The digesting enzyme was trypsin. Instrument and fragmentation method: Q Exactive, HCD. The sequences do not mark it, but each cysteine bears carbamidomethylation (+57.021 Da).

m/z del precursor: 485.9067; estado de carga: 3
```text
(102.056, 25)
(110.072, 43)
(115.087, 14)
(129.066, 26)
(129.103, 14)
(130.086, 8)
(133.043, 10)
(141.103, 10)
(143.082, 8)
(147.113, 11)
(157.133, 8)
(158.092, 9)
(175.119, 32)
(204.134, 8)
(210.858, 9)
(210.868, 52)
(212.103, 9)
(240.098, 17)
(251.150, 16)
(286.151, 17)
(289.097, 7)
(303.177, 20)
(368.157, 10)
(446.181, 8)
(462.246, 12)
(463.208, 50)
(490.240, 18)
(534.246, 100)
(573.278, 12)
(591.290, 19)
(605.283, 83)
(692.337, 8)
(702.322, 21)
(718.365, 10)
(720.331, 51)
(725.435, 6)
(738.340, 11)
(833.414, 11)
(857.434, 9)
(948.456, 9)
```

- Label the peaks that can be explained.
  a1+ (102.056), immonium H (110.072), int. AA-CO (115.087), immonium C(cam) (133.043), int. AA (143.082), y1-NH3+ (158.092), y1+ (175.119), b2-H2O+ (240.098), int. LH (251.150), y2-NH3+ (286.151), int. CQ (289.097), y2+ (303.177), int. HTE (368.157), y3-NH3+ (446.181), y3+ (463.208), b4-H2O+ (490.240), y4+ (534.246), b5-H2O+ (591.290), y5+ (605.283), y6+ (718.365), b6-H2O+ (720.331), b6+ (738.340), b7-H2O+ (833.414), y8+ (948.456)

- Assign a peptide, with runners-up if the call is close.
  EQLHTEIAACQR - 99%

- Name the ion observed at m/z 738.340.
  m/z: 738.340 | Ion: b6+ | Description: the first 6 residues (EQLHTE), charge 1+

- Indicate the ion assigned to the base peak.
  At m/z 534.246: y4+, corresponding to the last 4 residues (ACQR), charge 1+.

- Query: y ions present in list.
  y1, y2, y3, y4, y5, y6 and y8.

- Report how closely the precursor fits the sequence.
  The calculated value is m/z 485.9051, and the resulting error is +3.2 ppm.